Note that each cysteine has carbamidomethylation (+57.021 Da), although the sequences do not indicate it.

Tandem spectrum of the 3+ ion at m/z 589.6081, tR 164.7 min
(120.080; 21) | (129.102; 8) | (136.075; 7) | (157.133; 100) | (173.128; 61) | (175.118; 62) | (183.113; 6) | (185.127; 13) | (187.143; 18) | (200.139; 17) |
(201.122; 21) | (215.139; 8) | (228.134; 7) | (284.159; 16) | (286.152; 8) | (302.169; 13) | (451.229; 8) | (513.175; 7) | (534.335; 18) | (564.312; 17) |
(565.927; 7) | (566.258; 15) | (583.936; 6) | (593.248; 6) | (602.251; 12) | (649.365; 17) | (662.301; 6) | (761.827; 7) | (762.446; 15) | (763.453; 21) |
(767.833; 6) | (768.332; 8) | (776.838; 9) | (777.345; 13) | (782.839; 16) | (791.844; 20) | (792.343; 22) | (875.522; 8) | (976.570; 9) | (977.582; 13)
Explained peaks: y1 at 175.12 | y3 at 451.23 | y4 at 564.31 | y13++ at 791.84 | y14+++ at 565.93 | b2 at 185.13 | y2-H2O at 286.15 | y13-H2O++ at 782.84 | a2 at 157.13 | precursor-NH3+++ at 583.94 | internal-IS-CO at 173.13 | internal-IS-H2O at 183.11 | internal-IS at 201.12 | immonium F at 120.08 | y13++ iso1 at 792.34
Sequence: AISIMNSFVSDIFER + a calcium ion in place of two protons (+37.947 Da) (site open) (weak)

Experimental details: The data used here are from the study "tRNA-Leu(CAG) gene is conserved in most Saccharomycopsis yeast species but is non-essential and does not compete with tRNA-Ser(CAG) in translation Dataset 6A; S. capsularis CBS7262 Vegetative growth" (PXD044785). Taxonomy: Saccharomycopsis capsularis. The sample: strain: CBS7262; material: cells; time: vegetative growth, 3 days; medium: YPD agar. Protease for the digest: trypsin. The instrument in this experiment was Q Exactive; ions were fragmented by HCD.